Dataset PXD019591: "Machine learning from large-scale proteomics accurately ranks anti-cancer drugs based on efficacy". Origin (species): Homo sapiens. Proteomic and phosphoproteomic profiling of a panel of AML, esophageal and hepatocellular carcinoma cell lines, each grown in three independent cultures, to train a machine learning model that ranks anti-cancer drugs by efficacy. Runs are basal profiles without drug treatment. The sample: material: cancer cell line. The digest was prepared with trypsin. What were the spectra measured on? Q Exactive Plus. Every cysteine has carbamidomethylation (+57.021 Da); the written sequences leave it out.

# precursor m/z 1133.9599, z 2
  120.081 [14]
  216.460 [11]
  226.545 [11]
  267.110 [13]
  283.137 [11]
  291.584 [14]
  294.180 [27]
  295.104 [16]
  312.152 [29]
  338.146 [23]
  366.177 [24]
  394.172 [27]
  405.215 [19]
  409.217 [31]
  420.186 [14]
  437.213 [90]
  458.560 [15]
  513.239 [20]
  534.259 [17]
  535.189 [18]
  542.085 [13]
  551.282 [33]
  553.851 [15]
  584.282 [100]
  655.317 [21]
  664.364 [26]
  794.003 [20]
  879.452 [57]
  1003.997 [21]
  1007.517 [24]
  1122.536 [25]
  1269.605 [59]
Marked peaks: y2 +FK (294.18), y4 +QE (551.28), y5 +I (664.36), y7 +SQ (879.45), y8 +Q (1007.52), y9 +D (1122.54), y10 +F (1269.61), y3-18 (405.22), y4-17 (534.26), b5-98 (535.19), F immonium (120.08)
Suggested sequence: AT[Phospho]S[Phospho]NVFAM[Oxidation]FDQSQIQEFK
Probability correct: 0.90
Formula: C93H141N23O37P2S
Error: -0.1 ppm
Matched intensity: 37%
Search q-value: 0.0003
Observed mass: 2265.905 Da
Residues the ladder does not order: A1-M8, S12-Q13, Q15-E16, F17-K18